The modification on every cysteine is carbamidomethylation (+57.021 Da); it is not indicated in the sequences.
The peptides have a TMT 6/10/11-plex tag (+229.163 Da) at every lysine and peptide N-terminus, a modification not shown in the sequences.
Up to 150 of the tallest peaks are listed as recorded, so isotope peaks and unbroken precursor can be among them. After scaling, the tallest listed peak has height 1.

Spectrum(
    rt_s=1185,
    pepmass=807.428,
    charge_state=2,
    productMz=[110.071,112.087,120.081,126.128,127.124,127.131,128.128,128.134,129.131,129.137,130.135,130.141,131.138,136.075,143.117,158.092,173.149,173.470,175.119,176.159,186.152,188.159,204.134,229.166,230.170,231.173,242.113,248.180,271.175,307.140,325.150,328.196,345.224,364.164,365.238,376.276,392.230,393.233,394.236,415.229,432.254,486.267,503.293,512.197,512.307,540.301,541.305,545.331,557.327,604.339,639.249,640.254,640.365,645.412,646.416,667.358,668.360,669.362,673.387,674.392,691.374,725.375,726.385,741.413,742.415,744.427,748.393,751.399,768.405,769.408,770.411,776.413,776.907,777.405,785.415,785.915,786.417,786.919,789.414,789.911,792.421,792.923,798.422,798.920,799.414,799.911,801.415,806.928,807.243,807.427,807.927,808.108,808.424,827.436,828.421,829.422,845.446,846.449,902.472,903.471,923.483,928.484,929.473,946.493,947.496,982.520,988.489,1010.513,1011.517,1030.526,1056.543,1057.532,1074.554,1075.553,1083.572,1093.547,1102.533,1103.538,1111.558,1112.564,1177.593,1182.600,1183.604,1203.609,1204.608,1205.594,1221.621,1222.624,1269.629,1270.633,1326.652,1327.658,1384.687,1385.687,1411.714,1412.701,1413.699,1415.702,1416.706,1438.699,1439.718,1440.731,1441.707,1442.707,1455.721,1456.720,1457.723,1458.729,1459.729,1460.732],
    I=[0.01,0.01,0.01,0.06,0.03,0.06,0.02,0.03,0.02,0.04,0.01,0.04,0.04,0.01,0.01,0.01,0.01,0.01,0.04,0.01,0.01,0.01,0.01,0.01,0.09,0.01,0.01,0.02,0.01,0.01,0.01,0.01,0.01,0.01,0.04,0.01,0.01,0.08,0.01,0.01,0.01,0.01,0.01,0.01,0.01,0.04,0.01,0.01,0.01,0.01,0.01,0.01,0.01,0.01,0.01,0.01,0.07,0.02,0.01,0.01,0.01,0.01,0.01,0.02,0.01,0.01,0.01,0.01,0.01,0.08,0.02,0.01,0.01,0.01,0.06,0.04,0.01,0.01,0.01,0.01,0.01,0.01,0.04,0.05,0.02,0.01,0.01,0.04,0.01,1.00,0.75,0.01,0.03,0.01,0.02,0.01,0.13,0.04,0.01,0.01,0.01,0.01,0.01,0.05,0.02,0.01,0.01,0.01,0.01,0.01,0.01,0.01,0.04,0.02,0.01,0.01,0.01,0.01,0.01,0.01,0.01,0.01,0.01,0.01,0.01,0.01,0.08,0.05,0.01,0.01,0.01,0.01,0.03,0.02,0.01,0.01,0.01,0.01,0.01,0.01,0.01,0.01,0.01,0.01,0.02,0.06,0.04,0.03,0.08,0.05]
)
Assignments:
112.087 → immonium R-NH3
120.081 → immonium F
126.128 → reporter
127.124 → reporter
127.131 → reporter
128.128 → reporter
128.134 → reporter
129.131 → reporter
129.137 → reporter
130.135 → reporter
130.141 → reporter
131.138 → reporter
136.075 → immonium Y
158.092 → y1-NH3
175.119 → y1
230.170 → intact tag
231.173 → intact tag isotope
242.113 → internal PGS
271.175 → y2-NH3
328.196 → y3-NH3
345.224 → y3
365.238 → a1
393.233 → b1
394.236 → b1 isotope
415.229 → y4-NH3
432.254 → y4
486.267 → y5-NH3
503.293 → y5
512.307 → a2
540.301 → b2
541.305 → b2 isotope
604.339 → y6
640.365 → a3
668.360 → b3
669.362 → b3 isotope
691.374 → y7
741.413 → a4
742.415 → a4 isotope
748.393 → y8
751.399 → b4-H2O
769.408 → b4
770.411 → b4 isotope
798.422 → parent-H2O^2+
798.920 → parent-NH3^2+
807.427 → parent^2+
807.927 → parent^2+ isotope
808.424 → parent^2+ 2nd isotope
827.436 → y9-H2O
828.421 → y9-NH3
829.422 → y9-NH3 isotope
845.446 → y9
846.449 → y9 isotope
923.483 → b6
928.484 → y10-H2O
929.473 → y10-NH3
946.493 → y10
947.496 → y10 isotope
982.520 → a7
1010.513 → b7
1011.517 → b7 isotope
1056.543 → y11-H2O
1057.532 → y11-NH3
1074.554 → y11
1075.553 → y11 isotope
1083.572 → a8
1093.547 → b8-H2O
1111.558 → b8
1112.564 → b8 isotope
1182.600 → b9
1183.604 → b9 isotope
1203.609 → y12-H2O
1204.608 → y12-H2O isotope
1221.621 → y12
1222.624 → y12 isotope
1269.629 → b10
1270.633 → b10 isotope
1326.652 → b11
1327.658 → b11 isotope
Peptide: YFQTPGSTASGLR
Confidence in the match: 0.99
Modified residues: only the fixed ones
Elemental formula: C69[13C]4H113N18[15N]O22
Intensity explained: 81%
Bonds covered: 12 of 12
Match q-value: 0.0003
Protein's organism: Chaetomium thermophilum
Precursor neutral mass: 1612.841 Da
Order not fixed by the main ion series: none

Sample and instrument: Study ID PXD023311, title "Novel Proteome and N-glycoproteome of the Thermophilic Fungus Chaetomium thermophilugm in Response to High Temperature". Source organism: Thermochaetoides thermophila. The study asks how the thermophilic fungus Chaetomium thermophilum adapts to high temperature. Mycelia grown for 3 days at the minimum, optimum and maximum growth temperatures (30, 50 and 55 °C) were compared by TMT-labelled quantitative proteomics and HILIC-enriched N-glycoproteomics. Digested with trypsin. Fragmentation: HCD; instrument: Q Exactive Plus.